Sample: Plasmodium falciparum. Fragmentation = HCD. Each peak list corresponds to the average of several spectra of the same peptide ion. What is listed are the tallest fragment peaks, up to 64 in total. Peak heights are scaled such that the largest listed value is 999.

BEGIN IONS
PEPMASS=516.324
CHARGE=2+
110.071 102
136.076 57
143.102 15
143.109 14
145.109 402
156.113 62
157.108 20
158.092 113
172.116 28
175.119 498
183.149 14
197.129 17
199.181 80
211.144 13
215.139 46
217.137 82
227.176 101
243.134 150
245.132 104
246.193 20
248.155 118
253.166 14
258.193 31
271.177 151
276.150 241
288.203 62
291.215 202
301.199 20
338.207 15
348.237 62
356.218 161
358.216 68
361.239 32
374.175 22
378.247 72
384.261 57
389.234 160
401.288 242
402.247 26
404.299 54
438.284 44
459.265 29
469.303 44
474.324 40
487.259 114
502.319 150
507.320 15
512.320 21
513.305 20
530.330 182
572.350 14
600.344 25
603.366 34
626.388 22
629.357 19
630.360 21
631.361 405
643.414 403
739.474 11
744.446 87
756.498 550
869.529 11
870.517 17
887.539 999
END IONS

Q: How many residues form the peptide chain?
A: A total of 7 residues.

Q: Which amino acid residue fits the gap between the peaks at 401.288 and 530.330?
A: The gap equals 129.042 and corresponds to glutamate (E), which has a residue mass of 129.043.

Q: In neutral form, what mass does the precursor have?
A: A neutral mass of 1030.633 Da follows from (m/z − 1.00728) × 2.

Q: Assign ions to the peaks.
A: 175.119 [y1], 288.203 [y2], 401.288 [y3], 530.330 [y4], 643.414 [y5], 756.498 [y6], 276.150 [b1], 389.234 [b2], 502.319 [b3], 631.361 [b4], 744.446 [b5], 157.108 [y1-H2O], 158.092 [y1-NH3], 271.177 [y2-NH3], 384.261 [y3-NH3], 512.320 [y4-H2O], 513.305 [y4-NH3], 626.388 [y5-NH3], 739.474 [y6-NH3], 248.155 [a1], 361.239 [a2], 474.324 [a3], 603.366 [a4], 507.320 [parent-H2O^2], 199.181 [internal IL-CO], 215.139 [internal LE-CO], 227.176 [internal IL], 243.134 [internal LE], 338.207 [internal ILE-H2O], 356.218 [internal ILE], 469.303 [internal ILEI], 145.109 [intact tag]

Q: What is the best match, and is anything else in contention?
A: (+144.10)-MILEILR
Match confidence: 99%
Alternatives: nothing close